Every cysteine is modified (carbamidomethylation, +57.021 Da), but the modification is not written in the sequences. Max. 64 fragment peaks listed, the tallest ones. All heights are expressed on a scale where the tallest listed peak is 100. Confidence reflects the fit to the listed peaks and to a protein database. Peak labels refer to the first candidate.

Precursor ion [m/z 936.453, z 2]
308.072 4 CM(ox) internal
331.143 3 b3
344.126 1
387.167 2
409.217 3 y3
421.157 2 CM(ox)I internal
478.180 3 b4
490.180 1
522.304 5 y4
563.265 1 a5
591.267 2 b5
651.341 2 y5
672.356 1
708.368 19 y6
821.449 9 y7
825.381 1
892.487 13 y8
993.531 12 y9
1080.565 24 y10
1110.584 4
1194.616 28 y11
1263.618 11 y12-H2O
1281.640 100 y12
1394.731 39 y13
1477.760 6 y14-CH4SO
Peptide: AVCM(ox)ISNSTAIGEIFSR (confident)
Modifications: oxidation on M4; Theoretical neutral mass: 1870.8917 Da; Observed mass: 1870.891 Da

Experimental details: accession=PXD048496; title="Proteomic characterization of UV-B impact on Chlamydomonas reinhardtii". The biological material was derived from Chlamydomonas reinhardtii. Digested with trypsin. Recorded on Q Exactive HF.